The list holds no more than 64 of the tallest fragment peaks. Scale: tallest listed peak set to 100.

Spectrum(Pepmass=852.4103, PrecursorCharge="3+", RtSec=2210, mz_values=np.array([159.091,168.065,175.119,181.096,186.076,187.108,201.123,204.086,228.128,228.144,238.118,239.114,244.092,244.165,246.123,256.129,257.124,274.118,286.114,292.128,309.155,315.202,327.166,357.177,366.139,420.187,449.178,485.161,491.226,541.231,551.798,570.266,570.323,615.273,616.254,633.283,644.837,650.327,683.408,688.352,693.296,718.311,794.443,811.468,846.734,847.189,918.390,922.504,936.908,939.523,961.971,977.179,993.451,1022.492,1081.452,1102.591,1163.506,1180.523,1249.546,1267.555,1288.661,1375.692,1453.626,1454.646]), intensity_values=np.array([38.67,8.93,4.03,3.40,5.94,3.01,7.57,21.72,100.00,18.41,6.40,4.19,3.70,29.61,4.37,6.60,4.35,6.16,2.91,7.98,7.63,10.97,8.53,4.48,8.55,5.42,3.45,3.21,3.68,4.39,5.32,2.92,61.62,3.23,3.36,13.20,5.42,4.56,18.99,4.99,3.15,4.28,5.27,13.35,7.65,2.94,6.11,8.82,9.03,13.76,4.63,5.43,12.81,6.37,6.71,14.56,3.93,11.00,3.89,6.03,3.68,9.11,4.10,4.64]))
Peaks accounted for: 570.323 [y6], 159.091 [imm W], 244.165 [y2], 683.408 [y7], 1102.591 [y10], 939.523 [y9], 811.468 [y8], 633.283 [b7], 1180.523 [b12], 315.202 [y3], 1375.692 [y12], 922.504 [y9-NH3], 327.166 [internal-PGTA], 292.128 [internal-YQ], 846.734 [p-NH3^3], 1081.452 [b11], 256.129 [internal-PGT], 238.118 [internal-PGT-H2O], 274.118 [internal-SW], 918.390 [b10], 1267.555 [b13], 420.187 [internal-YQQ], 644.837 [y11^2], 551.798 [y10^2], 794.443 [y8-NH3], 688.352 [y12^2], 961.971 [y17^2], 246.123 [internal-SW-CO], 257.124 [internal-QQ], 1453.626 [b14], 1249.546 [b13-H2O], 491.226 [internal-NNYV], 1288.661 [y11], 449.178 [internal-GNNY], 616.254 [b7-NH3], 615.273 [b7-H2O], 187.108 [internal-VS], 286.114 [internal-GNN]
Rank 1: SGSSSNIGNNYVSWYQQLPGTAPK
Confidence: near certain, 99%
PTMs: none; Formula: C112H167N31O38; Monoisotopic mass: 2554.2088 Da; Precursor mass error: +0.1 ppm; Intensity explained: 59%; Bond coverage: 12 of 23; Neutral mass: 2554.209 Da; Specificity: one end was not made by the enzyme

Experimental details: Sample conditions: material: serum. The sample was digested using trypsin. Note that fragmentation was by HCD.